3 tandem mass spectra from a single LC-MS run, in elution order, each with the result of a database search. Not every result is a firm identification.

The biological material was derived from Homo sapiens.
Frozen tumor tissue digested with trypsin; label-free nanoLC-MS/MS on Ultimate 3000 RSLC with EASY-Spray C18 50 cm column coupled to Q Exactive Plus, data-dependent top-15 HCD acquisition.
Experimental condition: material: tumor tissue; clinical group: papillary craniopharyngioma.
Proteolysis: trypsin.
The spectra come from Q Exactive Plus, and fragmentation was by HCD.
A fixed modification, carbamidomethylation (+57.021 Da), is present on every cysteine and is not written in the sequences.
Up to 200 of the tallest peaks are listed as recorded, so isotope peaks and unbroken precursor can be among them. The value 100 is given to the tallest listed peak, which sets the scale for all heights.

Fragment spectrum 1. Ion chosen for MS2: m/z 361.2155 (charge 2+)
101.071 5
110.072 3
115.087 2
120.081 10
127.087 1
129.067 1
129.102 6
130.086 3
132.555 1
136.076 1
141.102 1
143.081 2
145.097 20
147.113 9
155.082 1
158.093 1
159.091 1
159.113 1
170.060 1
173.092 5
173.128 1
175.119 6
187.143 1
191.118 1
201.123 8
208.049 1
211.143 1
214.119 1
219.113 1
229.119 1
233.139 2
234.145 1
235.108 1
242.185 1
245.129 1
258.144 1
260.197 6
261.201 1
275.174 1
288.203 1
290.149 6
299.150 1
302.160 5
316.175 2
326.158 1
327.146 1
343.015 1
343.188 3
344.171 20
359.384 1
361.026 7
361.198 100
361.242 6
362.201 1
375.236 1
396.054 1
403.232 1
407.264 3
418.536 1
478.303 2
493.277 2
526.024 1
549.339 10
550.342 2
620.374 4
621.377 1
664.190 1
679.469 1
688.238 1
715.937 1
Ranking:
  TAAAFLK [99%]
Ions assigned: 115.09: internal-AA-CO, 120.08: imm(F), 129.10: y1-H2O, 130.09: y1-NH3, 143.08: internal-AA, 145.10: a2, 147.11: y1, 155.08: b2-H2O, 173.09: b2, 191.12: internal-AF-CO, 214.12: internal-AAA, 219.11: internal-AF, 242.19: y2-H2O, 260.20: y2, 261.20: y2 M+1, 275.17: y5++, 290.15: internal-AAF, 403.23: internal-AAFL, 407.26: y3, 478.30: y4, 549.34: y5, 550.34: y5 M+1, 620.37: y6, 621.38: y6 M+1

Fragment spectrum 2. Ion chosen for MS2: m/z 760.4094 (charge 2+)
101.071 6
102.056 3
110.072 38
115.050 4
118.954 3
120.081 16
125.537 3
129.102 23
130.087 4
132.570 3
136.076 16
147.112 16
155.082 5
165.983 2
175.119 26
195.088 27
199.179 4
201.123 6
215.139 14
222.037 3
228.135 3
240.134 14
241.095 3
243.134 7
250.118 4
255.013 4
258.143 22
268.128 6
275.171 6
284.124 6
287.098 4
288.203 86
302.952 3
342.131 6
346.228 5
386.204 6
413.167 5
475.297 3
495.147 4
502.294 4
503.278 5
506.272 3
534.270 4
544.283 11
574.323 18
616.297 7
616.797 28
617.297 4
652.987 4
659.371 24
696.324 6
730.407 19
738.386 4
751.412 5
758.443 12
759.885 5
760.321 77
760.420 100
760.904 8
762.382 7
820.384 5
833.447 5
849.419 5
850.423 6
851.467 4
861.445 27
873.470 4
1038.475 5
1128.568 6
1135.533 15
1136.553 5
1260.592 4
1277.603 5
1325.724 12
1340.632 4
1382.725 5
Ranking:
  HGPEILDVPSTVQK [99%]
Ions assigned: 101.07: imm(Q), 102.06: imm(E), 110.07: imm(H), 129.10: y1-H2O, 130.09: y1-NH3, 147.11: y1, 195.09: b2, 258.14: y2-NH3, 275.17: y2, 284.12: internal-GPE, 475.30: y4, 506.27: a5, 534.27: b5, 659.37: y6, 751.41: prec-H2O++, 758.44: y7, 762.38: b7, 833.45: a8, 861.45: b8, 873.47: y8, 1128.57: b11-H2O, 1325.72: y12, 1382.73: y13

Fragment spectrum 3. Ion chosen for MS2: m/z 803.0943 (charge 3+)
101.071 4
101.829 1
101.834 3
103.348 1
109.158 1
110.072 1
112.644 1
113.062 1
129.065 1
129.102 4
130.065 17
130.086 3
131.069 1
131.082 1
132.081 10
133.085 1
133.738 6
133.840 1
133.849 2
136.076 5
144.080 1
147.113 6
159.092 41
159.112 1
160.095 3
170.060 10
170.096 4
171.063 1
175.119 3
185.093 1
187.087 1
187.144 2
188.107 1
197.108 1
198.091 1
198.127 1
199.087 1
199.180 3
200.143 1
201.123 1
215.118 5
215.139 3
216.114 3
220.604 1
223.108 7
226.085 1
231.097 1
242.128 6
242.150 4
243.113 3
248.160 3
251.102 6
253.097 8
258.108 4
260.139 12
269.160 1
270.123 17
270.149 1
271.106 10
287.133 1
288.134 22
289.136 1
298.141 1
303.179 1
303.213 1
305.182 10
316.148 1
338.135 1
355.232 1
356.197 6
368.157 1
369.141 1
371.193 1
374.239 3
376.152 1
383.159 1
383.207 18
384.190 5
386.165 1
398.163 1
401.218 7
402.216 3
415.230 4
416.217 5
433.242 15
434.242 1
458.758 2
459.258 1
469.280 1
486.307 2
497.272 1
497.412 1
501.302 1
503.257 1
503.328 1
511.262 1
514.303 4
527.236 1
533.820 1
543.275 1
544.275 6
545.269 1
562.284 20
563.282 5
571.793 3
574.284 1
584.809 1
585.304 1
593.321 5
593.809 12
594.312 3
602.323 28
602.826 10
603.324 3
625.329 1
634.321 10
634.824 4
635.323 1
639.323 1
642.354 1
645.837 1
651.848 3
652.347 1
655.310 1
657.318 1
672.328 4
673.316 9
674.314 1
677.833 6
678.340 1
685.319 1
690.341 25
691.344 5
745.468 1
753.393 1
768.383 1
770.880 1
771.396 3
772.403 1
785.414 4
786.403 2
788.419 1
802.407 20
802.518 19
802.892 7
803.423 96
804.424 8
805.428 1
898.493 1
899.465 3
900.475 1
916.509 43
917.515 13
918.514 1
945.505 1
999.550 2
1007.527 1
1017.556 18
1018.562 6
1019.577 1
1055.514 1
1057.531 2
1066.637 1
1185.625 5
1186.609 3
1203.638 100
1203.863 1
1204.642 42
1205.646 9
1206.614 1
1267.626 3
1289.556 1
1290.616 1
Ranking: unassigned